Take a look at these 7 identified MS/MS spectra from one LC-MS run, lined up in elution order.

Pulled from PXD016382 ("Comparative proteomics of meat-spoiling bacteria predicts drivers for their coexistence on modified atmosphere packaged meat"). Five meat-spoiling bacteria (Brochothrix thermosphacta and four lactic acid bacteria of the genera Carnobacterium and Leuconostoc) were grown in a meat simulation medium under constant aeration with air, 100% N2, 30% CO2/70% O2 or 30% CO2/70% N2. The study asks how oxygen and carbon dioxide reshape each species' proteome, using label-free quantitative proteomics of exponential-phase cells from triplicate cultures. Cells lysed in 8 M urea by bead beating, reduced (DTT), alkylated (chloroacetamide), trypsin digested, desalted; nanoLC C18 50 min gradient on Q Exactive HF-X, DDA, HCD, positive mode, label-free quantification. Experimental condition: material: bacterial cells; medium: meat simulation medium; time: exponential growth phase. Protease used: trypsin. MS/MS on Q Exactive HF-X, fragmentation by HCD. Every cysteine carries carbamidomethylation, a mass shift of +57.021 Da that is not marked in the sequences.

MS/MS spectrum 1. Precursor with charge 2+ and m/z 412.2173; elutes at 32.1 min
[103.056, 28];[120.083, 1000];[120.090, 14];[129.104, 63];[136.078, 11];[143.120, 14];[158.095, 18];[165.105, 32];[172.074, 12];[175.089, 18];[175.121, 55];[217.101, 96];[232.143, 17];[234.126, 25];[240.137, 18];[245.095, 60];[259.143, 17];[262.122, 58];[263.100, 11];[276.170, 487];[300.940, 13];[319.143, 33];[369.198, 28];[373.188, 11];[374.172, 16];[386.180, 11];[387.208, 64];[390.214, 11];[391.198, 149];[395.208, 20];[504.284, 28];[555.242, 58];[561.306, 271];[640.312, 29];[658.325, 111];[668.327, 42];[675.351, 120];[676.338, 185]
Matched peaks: immonium F 120.08; y2 276.17; y5 561.31; y3 391.20; y6 675.35; y6-NH3 658.33; b2-NH3 245.10; b2 262.12; y1 175.12; b3 319.14; y4 504.28; a2 234.13; y1-NH3 158.10; y2-NH3 259.14; y3-NH3 374.17; int NG 172.07; y3-H2O 373.19
Best hit: FNGIDTR selected as M+1
Probability: 99%
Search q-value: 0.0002
Protein: ABC transporter ATP-binding protein (RAK27_01380, A0AAW9JUH4)

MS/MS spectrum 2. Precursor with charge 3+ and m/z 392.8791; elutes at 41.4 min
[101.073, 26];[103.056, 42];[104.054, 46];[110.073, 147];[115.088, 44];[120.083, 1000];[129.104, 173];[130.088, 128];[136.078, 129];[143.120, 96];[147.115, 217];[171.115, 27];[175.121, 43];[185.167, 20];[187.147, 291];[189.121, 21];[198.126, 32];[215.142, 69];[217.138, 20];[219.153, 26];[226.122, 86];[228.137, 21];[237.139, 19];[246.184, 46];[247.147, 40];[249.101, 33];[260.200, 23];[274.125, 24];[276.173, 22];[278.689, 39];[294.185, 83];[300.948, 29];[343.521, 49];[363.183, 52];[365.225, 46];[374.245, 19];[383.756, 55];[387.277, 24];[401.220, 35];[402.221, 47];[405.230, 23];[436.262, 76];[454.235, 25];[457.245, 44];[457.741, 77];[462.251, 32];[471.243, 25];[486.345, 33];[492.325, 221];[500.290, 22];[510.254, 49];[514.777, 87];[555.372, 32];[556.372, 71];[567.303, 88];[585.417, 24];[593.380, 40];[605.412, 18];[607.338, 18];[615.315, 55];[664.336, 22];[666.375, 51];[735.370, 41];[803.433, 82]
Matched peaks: immonium F 120.08; y1 147.12; y1-H2O 129.10; immonium H 110.07; y1-NH3 130.09; y5 567.30; y9++ 514.78; int PQ 226.12; y2 294.19; y7 803.43; y8-NH3++ 457.74; y4 436.26; int PQH 363.18; y6 666.38; y9+++ 343.52; b4 510.25; y7++ 402.22; immonium M 104.05; y3 365.23; int PQ-CO 198.13; int PQHV 462.25; immonium Q 101.07; int MAA 274.13; y2-H2O 276.17; int PQHVMA 664.34; a2 217.14; int HV 237.14
Best hit: FPQHVMAAFK selected as M+1
Probability: 99%
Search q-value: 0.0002
Protein: Threonine synthase (thrC, A0AAW9K2K4)

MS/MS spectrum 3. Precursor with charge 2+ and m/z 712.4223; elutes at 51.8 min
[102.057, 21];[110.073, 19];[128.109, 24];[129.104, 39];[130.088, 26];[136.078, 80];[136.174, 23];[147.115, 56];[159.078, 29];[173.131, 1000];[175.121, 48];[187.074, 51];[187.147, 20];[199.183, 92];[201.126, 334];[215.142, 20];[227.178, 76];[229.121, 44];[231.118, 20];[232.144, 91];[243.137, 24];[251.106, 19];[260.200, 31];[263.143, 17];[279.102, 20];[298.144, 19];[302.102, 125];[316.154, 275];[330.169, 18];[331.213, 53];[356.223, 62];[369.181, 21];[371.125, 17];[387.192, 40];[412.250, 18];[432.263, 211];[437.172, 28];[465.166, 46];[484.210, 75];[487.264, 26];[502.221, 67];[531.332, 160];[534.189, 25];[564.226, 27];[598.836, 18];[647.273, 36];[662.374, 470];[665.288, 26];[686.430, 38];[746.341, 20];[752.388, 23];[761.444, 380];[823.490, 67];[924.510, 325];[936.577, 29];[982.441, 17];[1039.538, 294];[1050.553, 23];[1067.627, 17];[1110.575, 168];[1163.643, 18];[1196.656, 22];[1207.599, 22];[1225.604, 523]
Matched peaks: a2 199.18; b2 227.18; y7 823.49; b3 356.22; y1 147.12; y1-H2O 129.10; y6 686.43; y2 260.20; y8 936.58; y1-NH3 130.09; b4 487.26; b9 1050.55; y10 1196.66; immonium E 102.06; immonium H 110.07; b10 1163.64; y7++ 412.25; y10++ 598.84; y9 1067.63
Best hit: LLEMIHAQNLLK selected as M+1
Probability: 90%
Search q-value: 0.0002
Protein: Oxygen-insensitive NADPH nitroreductase (nfsA, A0AAW9JWX4)

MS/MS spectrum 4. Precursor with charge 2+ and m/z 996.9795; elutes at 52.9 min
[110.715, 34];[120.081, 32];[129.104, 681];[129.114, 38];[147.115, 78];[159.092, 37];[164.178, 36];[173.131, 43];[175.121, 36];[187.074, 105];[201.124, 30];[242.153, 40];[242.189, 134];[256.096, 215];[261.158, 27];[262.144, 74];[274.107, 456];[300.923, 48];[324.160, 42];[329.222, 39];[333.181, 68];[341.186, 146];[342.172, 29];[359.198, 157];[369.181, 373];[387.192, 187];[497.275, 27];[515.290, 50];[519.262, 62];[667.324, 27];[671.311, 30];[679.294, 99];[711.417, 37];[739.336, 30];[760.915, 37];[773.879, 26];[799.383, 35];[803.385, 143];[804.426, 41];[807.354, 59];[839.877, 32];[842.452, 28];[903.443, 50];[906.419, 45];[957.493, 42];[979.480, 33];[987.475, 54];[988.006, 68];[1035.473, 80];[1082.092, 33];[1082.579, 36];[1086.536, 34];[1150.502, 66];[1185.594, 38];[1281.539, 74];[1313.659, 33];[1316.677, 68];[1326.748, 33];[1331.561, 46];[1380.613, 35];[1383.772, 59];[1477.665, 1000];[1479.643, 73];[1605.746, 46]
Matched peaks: y12 1477.67; y1-H2O 129.10; b3 274.11; b4-H2O 369.18; b3-H2O 256.10; b4 387.19; a4 359.20; y13++ 803.39; int LK 242.19; b2 187.07; y5 679.29; y8 1035.47; y1 147.12; y2 262.14; y10 1281.54; y3 333.18; y9 1150.50; y4 519.26; y6 807.35; prec-H2O++ 987.48; y15++ 903.44; b5 515.29; y7 906.42; int SL-CO 173.13; int SLK 329.22; b11 1185.59; immonium W 159.09; b7 711.42; y11 1380.61; b10 1086.54; b12 1313.66; y12++ 739.34; int SL 201.12; int PVMDEV 671.31; b8 842.45; b5-H2O 497.28
Best hit: GESLKPVMDEVQCWADK selected as M+1
Probability: 99%
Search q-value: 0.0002

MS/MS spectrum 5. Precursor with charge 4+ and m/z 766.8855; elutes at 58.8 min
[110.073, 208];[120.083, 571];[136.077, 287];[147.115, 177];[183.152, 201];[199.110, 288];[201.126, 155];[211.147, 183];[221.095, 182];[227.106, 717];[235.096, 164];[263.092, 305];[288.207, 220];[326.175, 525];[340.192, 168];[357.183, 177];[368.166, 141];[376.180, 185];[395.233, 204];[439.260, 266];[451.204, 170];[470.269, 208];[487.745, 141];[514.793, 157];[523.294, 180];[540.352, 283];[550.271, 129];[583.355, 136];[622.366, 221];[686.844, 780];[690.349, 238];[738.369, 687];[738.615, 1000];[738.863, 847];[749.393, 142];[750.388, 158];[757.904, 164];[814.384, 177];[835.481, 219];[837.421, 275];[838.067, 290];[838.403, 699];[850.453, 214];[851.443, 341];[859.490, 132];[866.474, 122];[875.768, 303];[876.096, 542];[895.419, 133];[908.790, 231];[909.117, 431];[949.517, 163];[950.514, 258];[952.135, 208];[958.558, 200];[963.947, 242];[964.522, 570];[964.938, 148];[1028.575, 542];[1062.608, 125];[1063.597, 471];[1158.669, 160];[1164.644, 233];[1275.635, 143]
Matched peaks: y27++++ iso1 738.62; y27++++ iso2 738.86; y12++ 686.84; y23+++ iso1 838.40; y27++++ 738.37; immonium F 120.08; y24+++ iso1 876.10; int PEV 326.18; y25+++ iso1 909.12; y24+++ 875.77; y23+++ 838.07; y7 837.42; b4 439.26; y17++ 963.95; y6 690.35; y25+++ 908.79; y2 288.21; immonium H 110.07; a2 183.15; b2 211.15; y22+++ 814.38; b3 340.19; y11 1275.64; y8++ 487.75; y16++ 895.42
Best hit: IPEVLACAGLLHDMGNPPFGHFGEESIR selected as M+1
Probability: 90%
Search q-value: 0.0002
Protein: Deoxyguanosinetriphosphate triphosphohydrolase (RAK27_15375, A0AAW9K611)

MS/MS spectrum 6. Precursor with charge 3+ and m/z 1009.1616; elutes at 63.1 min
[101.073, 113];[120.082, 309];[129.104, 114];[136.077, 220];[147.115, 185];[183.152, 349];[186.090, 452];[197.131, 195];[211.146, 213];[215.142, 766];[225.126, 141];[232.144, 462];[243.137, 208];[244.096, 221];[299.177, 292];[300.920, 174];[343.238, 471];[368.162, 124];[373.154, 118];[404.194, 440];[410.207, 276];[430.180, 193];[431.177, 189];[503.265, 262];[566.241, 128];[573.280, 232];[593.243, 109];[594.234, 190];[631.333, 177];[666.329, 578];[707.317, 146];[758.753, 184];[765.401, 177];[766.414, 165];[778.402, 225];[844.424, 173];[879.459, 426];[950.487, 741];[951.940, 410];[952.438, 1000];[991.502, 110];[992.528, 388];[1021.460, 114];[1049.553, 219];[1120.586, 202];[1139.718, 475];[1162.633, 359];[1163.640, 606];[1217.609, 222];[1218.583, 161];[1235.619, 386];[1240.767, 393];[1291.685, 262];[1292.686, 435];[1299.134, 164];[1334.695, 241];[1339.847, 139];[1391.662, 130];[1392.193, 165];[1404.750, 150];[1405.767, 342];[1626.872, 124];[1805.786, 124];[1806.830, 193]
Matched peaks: a2 215.14; y9 950.49; y3 343.24; y8 879.46; y12 1235.62; immonium F 120.08; int IGQ 299.18; b4-H2O 410.21; y13 1334.70; b5-H2O 573.28; y7 778.40; y12-H2O 1217.61; immonium Y 136.08; y10 1049.55; b2 243.14; y11 1120.59; y1 147.12; y6 631.33; y23++ 1299.13; y12-NH3 1218.58; b2-H2O 225.13; y25++ 1391.66; y1-H2O 129.10; immonium Q 101.07
Best hit: EIGQYCQEN[Deamidated]GHLFLVDAVATFCGAPVK selected as M+1
Probability: 85%
Protein: Alanine--glyoxylate aminotransferase family protein (RAK27_04655, A0AAW9JQS2)

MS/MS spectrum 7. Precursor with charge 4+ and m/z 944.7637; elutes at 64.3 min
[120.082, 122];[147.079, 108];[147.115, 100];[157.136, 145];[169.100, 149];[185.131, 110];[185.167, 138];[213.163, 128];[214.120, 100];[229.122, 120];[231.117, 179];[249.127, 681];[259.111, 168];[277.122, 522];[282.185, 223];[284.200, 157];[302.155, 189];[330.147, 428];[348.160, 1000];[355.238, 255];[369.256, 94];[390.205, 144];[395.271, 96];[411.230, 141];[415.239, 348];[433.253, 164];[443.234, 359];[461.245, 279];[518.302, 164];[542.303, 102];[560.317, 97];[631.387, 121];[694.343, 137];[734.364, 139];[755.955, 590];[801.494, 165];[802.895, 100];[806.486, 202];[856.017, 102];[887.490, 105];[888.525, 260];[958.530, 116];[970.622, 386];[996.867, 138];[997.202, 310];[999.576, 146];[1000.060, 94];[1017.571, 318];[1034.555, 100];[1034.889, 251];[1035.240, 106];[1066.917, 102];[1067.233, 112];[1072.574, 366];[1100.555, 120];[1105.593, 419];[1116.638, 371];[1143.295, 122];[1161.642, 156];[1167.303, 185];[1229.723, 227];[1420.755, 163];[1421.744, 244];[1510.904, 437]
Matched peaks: b3 348.16; a2 249.13; y14++ 755.96; b2 277.12; y14 1510.90; b3-H2O 330.15; y30+++ 1105.59; y10 1116.64; y29+++ 1072.57; b4-H2O 443.23; y9 1017.57; y27+++ iso1 997.20; b4 461.25; y8 888.53; y28+++ iso1 1034.89; y11 1229.72; int PAL 282.19; y15++ 806.49; b32+++ 1167.30; b2-H2O 259.11; y7 801.49; a4 433.25; y4 518.30; int AIV 284.20; int PA 169.10; y19++ 999.58; int AI-CO 157.14; y3 390.21; int IV-CO 185.17; y27+++ 996.87; int IV 213.16; immonium F 120.08; y31+++ 1143.30; y5 631.39; int LD 229.12; y26+++ 958.53; int AI 185.13; b5-H2O 542.30; y16++ 856.02; y28+++ 1034.56; int VN 214.12; y1 147.12; b5 560.32; int PALL 395.27
Best hit: EFAIVNLDTLNRFEDGTEVTPALLVESGIIKNEK selected as M+1
Probability: 85%
Could also be: EFAIVNLDTLN[Deamidated]RFEDGTEVTPALLVESGIIKNEK, probability 5%; EFAIVN[Deamidated]LDTLNRFEDGTEVTPALLVESGIIKNEK, probability 5%
The extra dalton could be deamidation or an isotope peak.
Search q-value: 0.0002
Protein: Large ribosomal subunit protein uL15 (rplO, A0AAW9K873)